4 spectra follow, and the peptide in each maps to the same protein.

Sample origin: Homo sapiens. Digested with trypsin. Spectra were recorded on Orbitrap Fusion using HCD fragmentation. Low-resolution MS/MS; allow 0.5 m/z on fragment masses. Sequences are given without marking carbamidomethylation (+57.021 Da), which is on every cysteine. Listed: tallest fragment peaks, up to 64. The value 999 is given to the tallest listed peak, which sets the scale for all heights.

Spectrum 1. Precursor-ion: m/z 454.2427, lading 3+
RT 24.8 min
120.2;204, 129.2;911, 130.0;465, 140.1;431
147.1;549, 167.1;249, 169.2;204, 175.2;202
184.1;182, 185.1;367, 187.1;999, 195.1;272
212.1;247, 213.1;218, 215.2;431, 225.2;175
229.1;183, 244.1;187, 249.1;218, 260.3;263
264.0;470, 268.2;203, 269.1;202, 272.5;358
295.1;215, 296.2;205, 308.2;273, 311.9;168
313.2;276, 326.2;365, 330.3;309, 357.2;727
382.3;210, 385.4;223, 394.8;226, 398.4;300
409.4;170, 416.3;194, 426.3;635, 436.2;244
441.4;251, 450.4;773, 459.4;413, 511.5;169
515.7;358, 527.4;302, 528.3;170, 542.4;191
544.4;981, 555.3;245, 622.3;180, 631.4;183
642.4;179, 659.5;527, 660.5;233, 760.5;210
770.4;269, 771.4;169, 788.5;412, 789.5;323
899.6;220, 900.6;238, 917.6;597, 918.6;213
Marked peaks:
m/z 129.2: y1-H2O
m/z 147.1: y1
m/z 212.1: b2-H2O
m/z 260.3: y2
m/z 313.2: b3-H2O
m/z 330.3: y5^2+
m/z 394.8: y6^2+
m/z 398.4: y3-H2O
m/z 409.4: b7^2+
m/z 416.3: y3
m/z 426.3: b4-H2O
m/z 459.4: y7^2+
m/z 515.7: y8^2+
m/z 542.4: b9-H2O^2+
m/z 544.4: y4
m/z 555.3: b5-H2O
m/z 642.4: y5-NH3
m/z 659.5: y5
m/z 660.5: y5 13C
m/z 770.4: y6-H2O
m/z 771.4: y6-H2O 13C
m/z 788.5: y6
m/z 917.6: y7
m/z 918.6: y7 13C
Peptide call: QTTIEEDQRIK
Confidence in the match: 0.99
Could also be: none close

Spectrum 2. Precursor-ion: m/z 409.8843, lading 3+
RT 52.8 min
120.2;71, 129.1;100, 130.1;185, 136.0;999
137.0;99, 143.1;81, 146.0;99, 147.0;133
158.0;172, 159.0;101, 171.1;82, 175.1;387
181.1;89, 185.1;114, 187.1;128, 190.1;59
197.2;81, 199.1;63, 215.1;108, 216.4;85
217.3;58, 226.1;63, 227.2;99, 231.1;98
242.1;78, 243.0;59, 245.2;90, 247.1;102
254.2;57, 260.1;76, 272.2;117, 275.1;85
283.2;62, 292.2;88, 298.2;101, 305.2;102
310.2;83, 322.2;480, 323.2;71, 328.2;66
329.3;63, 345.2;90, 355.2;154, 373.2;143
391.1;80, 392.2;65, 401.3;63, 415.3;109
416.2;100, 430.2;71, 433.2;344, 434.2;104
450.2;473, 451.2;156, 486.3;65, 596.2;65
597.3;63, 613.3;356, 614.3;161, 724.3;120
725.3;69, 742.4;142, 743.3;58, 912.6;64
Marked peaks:
m/z 120.2: imm F
m/z 136.0: imm Y
m/z 175.1: y1
m/z 187.1: a2
m/z 197.2: b2-H2O
m/z 215.1: b2
m/z 298.2: b3-H2O
m/z 305.2: y2-NH3
m/z 322.2: y2
m/z 345.2: a4
m/z 355.2: b4-H2O
m/z 373.2: b4
m/z 433.2: y3-NH3
m/z 434.2: y3-NH3 13C
m/z 450.2: y3
m/z 451.2: y3 13C
m/z 486.3: b5
m/z 596.2: y4-NH3
m/z 613.3: y4
m/z 614.3: y4 13C
m/z 724.3: y5-H2O
m/z 742.4: y5
m/z 743.3: y5 13C
m/z 912.6: y7
Peptide call: LTTGLEYQFR
Confidence in the match: 0.99
Could also be: none close

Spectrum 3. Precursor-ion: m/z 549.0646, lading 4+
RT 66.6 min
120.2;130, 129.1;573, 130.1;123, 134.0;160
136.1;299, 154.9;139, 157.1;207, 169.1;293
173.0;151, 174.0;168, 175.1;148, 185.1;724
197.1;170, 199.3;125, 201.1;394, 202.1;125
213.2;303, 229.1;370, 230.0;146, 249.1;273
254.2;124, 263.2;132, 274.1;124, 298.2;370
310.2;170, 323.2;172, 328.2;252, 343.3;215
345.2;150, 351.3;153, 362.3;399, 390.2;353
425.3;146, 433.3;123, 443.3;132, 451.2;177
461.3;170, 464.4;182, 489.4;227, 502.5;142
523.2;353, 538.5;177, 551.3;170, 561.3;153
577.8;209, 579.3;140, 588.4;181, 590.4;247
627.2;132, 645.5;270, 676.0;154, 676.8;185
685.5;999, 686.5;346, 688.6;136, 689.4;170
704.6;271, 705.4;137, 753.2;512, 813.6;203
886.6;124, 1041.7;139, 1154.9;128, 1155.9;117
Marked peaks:
m/z 120.2: imm F
m/z 201.1: a2
m/z 229.1: b2
m/z 310.2: b3-H2O
m/z 328.2: b3
m/z 343.3: y6^2+
m/z 390.2: y3
m/z 489.4: y4
m/z 577.8: y10^2+
m/z 588.4: y5
m/z 590.4: b5
m/z 676.0: y12^2+
m/z 685.5: y6
m/z 686.5: y6 13C
m/z 689.4: b6
m/z 704.6: y13^2+
m/z 753.2: y14^2+
m/z 813.6: y7
m/z 1041.7: y9
m/z 1154.9: y10
m/z 1155.9: y10 13C
Peptide call: VEVFDVPGPVLDLKPVVTNR
Confidence in the match: 0.99
Could also be: none close

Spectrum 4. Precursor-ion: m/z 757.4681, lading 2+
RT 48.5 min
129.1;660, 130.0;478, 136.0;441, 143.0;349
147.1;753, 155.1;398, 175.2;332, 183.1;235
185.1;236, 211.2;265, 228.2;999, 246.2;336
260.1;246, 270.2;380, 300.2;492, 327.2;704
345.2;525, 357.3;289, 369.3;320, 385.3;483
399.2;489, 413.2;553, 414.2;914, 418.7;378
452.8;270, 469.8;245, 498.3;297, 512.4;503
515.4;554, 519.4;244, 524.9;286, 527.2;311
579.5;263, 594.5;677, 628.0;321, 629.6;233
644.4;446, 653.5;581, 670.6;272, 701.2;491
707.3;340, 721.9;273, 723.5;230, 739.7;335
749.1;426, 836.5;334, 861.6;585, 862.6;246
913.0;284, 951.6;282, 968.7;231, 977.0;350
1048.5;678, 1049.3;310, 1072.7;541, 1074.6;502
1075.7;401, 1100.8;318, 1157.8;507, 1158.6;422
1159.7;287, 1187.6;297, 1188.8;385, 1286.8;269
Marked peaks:
m/z 129.1: y1-H2O
m/z 147.1: y1
m/z 211.2: b2-NH3
m/z 228.2: b2
m/z 260.1: y2
m/z 327.2: b3
m/z 357.3: y3
m/z 414.2: y4
m/z 452.8: b9^2+
m/z 579.5: b12^2+
m/z 594.5: y12^2+
m/z 653.5: b6
m/z 701.2: y14^2+
m/z 707.3: y7
m/z 861.6: y9
m/z 862.6: y9 13C
m/z 1074.6: y11
m/z 1075.7: y11 13C
m/z 1100.8: b11
m/z 1157.8: b12
m/z 1187.6: y12
m/z 1286.8: y13
Peptide call: LNVLGRPGPPVGPIK
Confidence in the match: 0.99
Could also be: none close

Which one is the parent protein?
Titin (TTN, Q8WZ42).